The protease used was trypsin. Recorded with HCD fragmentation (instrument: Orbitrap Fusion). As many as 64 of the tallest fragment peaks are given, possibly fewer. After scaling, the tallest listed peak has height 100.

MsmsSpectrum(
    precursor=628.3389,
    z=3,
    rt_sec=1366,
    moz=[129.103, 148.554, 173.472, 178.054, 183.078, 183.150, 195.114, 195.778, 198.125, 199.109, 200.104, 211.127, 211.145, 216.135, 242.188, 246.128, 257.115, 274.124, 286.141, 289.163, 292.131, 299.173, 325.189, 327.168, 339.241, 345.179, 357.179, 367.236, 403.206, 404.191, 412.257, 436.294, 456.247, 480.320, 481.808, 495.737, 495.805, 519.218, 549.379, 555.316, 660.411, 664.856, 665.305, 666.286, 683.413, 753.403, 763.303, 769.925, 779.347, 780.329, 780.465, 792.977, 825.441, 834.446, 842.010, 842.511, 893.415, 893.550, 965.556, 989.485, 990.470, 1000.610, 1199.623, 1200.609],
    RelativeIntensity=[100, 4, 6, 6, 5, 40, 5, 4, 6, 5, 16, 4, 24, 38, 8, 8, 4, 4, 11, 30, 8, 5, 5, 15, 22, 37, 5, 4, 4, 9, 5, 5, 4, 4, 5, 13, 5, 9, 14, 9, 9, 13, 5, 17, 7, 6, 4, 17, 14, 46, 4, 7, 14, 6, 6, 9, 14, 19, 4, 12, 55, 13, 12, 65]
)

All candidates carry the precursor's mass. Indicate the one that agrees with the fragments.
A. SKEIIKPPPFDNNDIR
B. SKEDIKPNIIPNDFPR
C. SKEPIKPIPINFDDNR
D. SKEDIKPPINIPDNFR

The peptide is SKEPIKPIPINFDDNR (C).

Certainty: near certain, 99%
Identified fragments: 183.150 [internal PI-28], 198.125 [b2-18], 199.109 [b2-17], 211.145 [internal PI], 216.135 [b2], 242.188 [internal IK], 289.163 [y2], 325.189 [internal PIN], 327.168 [b3-18], 339.241 [internal PIK], 345.179 [b3], 404.191 [y3], 436.294 [internal PIKP], 495.737 [y8^2+], 495.805 [b9^2+], 519.218 [y4], 549.379 [internal PIKPI], 555.316 [b5], 664.856 [y11^2+], 666.286 [y5], 683.413 [b6], 763.303 [y6-17], 769.925 [y13^2+], 780.329 [y6], 780.465 [b7], 825.441 [y14-18^2+], 834.446 [y14^2+], 893.415 [y7], 893.550 [b8], 990.470 [y8], 1200.609 [y10]